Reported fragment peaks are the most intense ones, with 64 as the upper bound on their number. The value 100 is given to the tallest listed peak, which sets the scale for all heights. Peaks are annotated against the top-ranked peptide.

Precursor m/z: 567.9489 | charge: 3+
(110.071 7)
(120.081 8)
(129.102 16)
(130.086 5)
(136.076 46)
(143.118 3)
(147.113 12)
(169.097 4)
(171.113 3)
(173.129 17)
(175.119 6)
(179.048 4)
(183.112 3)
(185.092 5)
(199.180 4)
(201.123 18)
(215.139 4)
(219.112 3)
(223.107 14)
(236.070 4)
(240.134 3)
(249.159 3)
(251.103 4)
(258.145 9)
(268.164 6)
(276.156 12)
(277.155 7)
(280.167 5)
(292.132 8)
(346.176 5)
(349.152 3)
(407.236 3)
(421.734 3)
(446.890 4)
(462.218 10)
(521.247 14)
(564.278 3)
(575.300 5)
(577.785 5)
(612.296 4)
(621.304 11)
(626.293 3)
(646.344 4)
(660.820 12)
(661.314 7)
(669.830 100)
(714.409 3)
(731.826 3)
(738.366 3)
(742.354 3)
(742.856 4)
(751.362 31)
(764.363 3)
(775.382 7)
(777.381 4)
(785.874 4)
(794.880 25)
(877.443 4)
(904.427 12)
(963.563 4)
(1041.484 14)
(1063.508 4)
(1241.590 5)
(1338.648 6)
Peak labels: 669.830: y12++; 136.076: imm. Y; 751.362: y13++; 794.880: y14++; 201.123: b2+; 173.129: a2+; 129.102: y1-H2O+; 1041.484: y9+; 521.247: y9++; 223.107: internal SY-CO; 904.427: y8+; 147.113: y1+; 660.820: y12-H2O++; 276.156: y2+; 621.304: y11++; 462.218: y4+; 258.145: y2-H2O+; 775.382: y7+; 110.071: imm. H; 661.314: y12-NH3++; 1338.648: y12+; 577.785: y10++; 130.086: y1-NH3+; 346.176: b3-H2O+; 1241.590: y11+; 185.092: internal PS; 575.300: y5+; 646.344: y6+; 742.856: y13-NH3++; 785.874: y14-H2O++; 251.103: internal SY; 446.890: y12+++; 612.296: y11-H2O++; 183.112: b2-H2O+; 171.113: internal LG; 742.354: y13-H2O++; 564.278: b10++; 143.118: internal LG-CO
Peptide candidates:
- ISYPSLHEEALGEEK, almost certain
Mods: none; Theoretical neutral mass: 1700.8257 Da; Error: -0.5 ppm; Share of listed intensity explained: 81%; Bonds covered: 13 of 14; Observed mass: 1700.825 Da

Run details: Recorded for this sample: run type: standard. Peptides were fragmented with HCD. The sample consists of synthetic peptides.